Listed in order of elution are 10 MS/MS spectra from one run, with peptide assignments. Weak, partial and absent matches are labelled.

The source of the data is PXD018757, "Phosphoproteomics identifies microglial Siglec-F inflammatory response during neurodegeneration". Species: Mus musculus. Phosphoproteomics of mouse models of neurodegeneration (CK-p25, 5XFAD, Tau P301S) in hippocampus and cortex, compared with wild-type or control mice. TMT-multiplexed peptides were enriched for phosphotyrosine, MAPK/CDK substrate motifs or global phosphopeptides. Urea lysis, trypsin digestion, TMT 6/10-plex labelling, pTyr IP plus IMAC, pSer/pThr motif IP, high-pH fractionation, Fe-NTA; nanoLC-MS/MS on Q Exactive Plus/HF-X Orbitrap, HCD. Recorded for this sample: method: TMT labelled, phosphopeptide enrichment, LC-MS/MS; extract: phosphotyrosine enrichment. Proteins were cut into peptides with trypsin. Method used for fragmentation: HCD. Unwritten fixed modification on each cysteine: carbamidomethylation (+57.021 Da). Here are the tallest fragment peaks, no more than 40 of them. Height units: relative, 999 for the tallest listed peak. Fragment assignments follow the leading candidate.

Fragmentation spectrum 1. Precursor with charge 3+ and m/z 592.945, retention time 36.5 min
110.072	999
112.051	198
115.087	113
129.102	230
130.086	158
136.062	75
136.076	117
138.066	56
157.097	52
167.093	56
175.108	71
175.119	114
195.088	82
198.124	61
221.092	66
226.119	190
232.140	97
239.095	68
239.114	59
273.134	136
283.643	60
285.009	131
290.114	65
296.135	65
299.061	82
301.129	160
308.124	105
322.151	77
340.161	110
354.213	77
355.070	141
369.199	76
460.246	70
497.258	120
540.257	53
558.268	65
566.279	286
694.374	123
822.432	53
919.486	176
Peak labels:
immonium H 110.072
immonium Y 136.076
internal HG-28 167.093
a2 175.108
y1 175.119
internal HG 195.088
internal PQ-28 198.124
internal YG 221.092
internal PQ 226.119
y2 232.140
internal TH 239.114
internal HY-28 273.134
y5-98^2 283.643
internal YGS-18 290.114
internal HY 301.129
internal YGS 308.124
b3-18 322.151
b3 340.161
internal PQK 354.213
y3 369.199
y8-98^2 460.246
y4 497.258
y5-98 566.279
y6-98 694.374
y7-98 822.432
y8-98 919.486
Interpretation: TTHYGSLPQKS[+79.9663]QHGR
Certainty: near certain
Mods: phosphorylation on S11
Share of listed intensity explained: 71%
Cleavages seen: 5 of 14
Protein match: Myelin basic protein (Mbp, P04370)
Organism: Mus musculus
Order not shown by the fragments: T1-H3, Y4-S11

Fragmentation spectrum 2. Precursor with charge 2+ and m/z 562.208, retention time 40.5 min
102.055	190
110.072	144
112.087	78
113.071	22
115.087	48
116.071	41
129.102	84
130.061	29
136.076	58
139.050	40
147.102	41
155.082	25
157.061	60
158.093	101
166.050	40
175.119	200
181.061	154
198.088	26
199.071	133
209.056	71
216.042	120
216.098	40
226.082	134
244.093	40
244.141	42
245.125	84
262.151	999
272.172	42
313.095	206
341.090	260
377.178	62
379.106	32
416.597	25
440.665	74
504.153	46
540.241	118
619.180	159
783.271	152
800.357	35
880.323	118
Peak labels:
a1 102.055
immonium R-17 112.087
immonium Y 136.076
y1-17 158.093
y1 175.119
immonium Y(ph) 216.042
a2 216.098
b2-18 226.082
b2 244.093
y2-18 244.141
y2-17 245.125
y2 262.151
internal PY[+79.9663]-28 313.095
internal PY[+79.9663] 341.090
y3 377.178
y6^2 440.665
internal PY[+79.9663]Y 504.153
y4 540.241
internal PY[+79.9663]YD 619.180
y5 783.271
y6 880.323
Interpretation: ENPY[+79.9663]YDSR
Certainty: near certain
Mods: phosphorylation on Y4
Share of listed intensity explained: 75%
Cleavages seen: 6 of 7
Order not shown by the fragments: E1-N2

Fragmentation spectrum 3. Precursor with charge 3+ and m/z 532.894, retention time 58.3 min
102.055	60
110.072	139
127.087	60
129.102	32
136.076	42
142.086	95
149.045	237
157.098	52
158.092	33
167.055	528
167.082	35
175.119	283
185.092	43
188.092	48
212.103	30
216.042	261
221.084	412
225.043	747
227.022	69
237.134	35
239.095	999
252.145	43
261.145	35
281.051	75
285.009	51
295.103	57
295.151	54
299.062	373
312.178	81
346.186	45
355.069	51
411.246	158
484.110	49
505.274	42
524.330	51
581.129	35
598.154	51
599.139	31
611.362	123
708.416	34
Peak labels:
immonium E 102.055
immonium H 110.072
immonium Y 136.076
y1-17 158.092
y1 175.119
immonium Y(ph) 216.042
y2-17 295.151
y2 312.178
y3 411.246
b3-17 484.110
y4 524.330
b4-18 598.154
b4-17 599.139
y5 611.362
y6 708.416
Interpretation: QEY[+79.9663]DESGPSIVHR
Certainty: near certain
Mods: phosphorylation on Y3
Share of listed intensity explained: 26%
Cleavages seen: 6 of 12
Order not shown by the fragments: Q1-G7

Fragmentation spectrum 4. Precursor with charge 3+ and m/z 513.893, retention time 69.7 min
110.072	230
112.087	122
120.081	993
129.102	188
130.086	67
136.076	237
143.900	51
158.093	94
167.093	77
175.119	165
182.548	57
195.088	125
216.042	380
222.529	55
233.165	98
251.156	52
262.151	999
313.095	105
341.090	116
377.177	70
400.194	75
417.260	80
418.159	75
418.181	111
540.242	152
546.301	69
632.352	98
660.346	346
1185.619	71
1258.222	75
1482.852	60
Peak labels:
immonium R-17 112.087
immonium F 120.081
immonium Y 136.076
y1-17 158.093
y1 175.119
immonium Y(ph) 216.042
a2 233.165
y2 262.151
internal PY[+79.9663]-28 313.095
internal PY[+79.9663] 341.090
y3 377.177
internal REN 400.194
b3 417.260
y4 540.242
b4 546.301
a5 632.352
b5 660.346
Interpretation: FLRENPY[+79.9663]YDSR
Certainty: very likely
Mods: phosphorylation on Y7
Share of listed intensity explained: 76%
Cleavages seen: 7 of 10
Order not shown by the fragments: F1-R3, P6-Y7

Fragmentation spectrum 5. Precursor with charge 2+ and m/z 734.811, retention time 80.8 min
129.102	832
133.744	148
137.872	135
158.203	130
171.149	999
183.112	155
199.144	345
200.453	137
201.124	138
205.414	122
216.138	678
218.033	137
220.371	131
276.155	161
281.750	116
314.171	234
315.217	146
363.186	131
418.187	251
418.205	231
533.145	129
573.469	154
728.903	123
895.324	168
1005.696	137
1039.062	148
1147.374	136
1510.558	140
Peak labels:
a2 171.149
b2 199.144
y2 276.155
b3 314.171
y3 363.186
internal AY[+79.9663]M[+15.9949]A 533.145
y7 895.324
Interpretation: VVDLM[+15.9949]AY[+79.9663]M[+15.9949]ASKE
Certainty: very likely
Mods: oxidation on M5, phosphorylation on Y7 and oxidation on M8
Share of listed intensity explained: 33%
Cleavages seen: 5 of 11
Order not shown by the fragments: L4-M5, A6-A9, K11-E12

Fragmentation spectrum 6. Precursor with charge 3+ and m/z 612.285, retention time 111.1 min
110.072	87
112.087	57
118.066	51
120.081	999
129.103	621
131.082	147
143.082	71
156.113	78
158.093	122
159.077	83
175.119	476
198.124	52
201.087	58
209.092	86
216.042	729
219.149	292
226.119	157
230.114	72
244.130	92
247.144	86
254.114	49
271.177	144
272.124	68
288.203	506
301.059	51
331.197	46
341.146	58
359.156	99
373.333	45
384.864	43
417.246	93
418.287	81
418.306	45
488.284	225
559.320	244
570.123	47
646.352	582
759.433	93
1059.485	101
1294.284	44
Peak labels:
immonium R-17 112.087
immonium F 120.081
internal SA-28 131.082
internal AA 143.082
y1-17 158.093
internal SA 159.077
y1 175.119
internal AE 201.087
immonium Y(ph) 216.042
a2 219.149
internal SAA 230.114
internal DK 244.130
b2 247.144
internal AAE-18 254.114
y2-17 271.177
internal AAE 272.124
y2 288.203
internal GY[+79.9663] 301.059
internal DKD 359.156
y3 417.246
y4 488.284
y5 559.320
y6 646.352
y7 759.433
y9 1059.485
Interpretation: VFDKDGNGY[+79.9663]ISAAELR
Certainty: near certain
Mods: phosphorylation on Y9
Share of listed intensity explained: 78%
Cleavages seen: 9 of 15
Order not shown by the fragments: V1-F2, D3-N7, G8-Y9

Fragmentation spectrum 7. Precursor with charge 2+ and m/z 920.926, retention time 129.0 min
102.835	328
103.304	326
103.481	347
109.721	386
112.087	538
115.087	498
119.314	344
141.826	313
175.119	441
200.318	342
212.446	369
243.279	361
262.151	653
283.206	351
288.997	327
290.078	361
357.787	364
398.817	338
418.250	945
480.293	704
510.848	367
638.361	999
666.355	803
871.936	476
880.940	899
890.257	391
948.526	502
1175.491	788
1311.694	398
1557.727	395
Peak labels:
immonium R-17 112.087
y1 175.119
y2 262.151
b4 480.293
a6 638.361
b6 666.355
precursor-98^2 871.936
y9 1175.491
Interpretation: [-17.0265]-QLVRGEPNVSY[+79.9663]ICSR
Certainty: very likely
Mods: cyclisation to pyroglutamate on the N-terminus and phosphorylation on Y11
Share of listed intensity explained: 37%
Cleavages seen: 4 of 14
Order not shown by the fragments: Q1-R4, G5-E6, P7-C13

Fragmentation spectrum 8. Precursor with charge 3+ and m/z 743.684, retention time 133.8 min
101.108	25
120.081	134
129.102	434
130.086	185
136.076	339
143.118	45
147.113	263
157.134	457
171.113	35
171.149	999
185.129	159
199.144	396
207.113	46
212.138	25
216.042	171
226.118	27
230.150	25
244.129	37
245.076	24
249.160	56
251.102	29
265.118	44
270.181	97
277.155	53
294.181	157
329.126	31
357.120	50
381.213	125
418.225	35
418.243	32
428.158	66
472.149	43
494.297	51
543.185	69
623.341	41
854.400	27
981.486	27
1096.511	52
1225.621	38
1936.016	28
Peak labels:
immonium K 101.108
immonium F 120.081
y1-18 129.102
y1-17 130.086
immonium Y 136.076
internal VA-28 143.118
y1 147.113
internal AI-28 157.134
internal VA 171.113
a2 171.149
internal AI 185.129
b2 199.144
internal TK-18 212.138
immonium Y(ph) 216.042
internal TK 230.150
internal KD 244.129
internal DE 245.076
internal YT 265.118
b3 270.181
y2-17 277.155
y2 294.181
internal IY[+79.9663]-28 329.126
internal IY[+79.9663] 357.120
y3 381.213
internal AIY[+79.9663] 428.158
internal IY[+79.9663]D 472.149
y4 494.297
internal AIY[+79.9663]D 543.185
y5 623.341
y8 981.486
y9 1096.511
Interpretation: VVAIY[+79.9663]DYTKDKDDELSFK
Certainty: toss-up
Alternatives: VVAIYDY[+79.9663]TKDKDDELSFK (long shot); VVAIYDYT[+79.9663]KDKDDELSFK (long shot)
The doubt is over which residue is modified.

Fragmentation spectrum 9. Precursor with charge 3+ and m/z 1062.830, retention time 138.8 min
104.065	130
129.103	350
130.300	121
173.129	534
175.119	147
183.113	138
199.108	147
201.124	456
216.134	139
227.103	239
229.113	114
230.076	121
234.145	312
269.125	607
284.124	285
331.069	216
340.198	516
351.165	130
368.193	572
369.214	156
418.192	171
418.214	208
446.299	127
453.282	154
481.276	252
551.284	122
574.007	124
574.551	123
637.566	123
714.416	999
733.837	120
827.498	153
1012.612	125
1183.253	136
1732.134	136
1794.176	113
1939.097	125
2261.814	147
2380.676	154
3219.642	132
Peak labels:
y1-18 129.103
a2 173.129
b2-18 183.113
b2 201.124
y2-18 216.134
y2 234.145
internal PGN 269.125
internal PEG 284.124
internal PGNV 368.193
internal TLPG 369.214
y4 446.299
internal PGNVI 481.276
y7 714.416
y8 827.498
Interpretation: ISLNDDEEEKGTNPEGLSY[+79.9663]STLPGNVISK
Certainty: long shot
Alternatives: ISLNDDEEEKGTNPEGLS[+79.9663]YSTLPGNVISK (long shot); ISLNDDEEEKGTNPEGLSYS[+79.9663]TLPGNVISK (long shot)
The doubt is over which residue is modified.

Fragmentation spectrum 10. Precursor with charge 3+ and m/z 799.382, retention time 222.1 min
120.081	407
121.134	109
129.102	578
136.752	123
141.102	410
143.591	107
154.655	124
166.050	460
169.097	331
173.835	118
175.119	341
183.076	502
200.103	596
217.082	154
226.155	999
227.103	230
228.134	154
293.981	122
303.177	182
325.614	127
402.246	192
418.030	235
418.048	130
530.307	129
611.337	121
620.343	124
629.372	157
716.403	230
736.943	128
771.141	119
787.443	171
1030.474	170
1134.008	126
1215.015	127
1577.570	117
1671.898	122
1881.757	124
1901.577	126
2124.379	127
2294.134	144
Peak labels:
immonium F 120.081
y1 175.119
b2-17 183.076
b2 200.103
y2 303.177
y3 402.246
y4 530.307
internal PAPKPE 620.343
y5 629.372
y6 716.403
y7 787.443
y8 1030.474
Interpretation: AQPAPKPEPSFSEY[+79.9663]ASVQVQR
Certainty: very likely
Mods: phosphorylation on Y14
Share of listed intensity explained: 35%
Cleavages seen: 9 of 20
Order not shown by the fragments: A1-Q2, P3-E13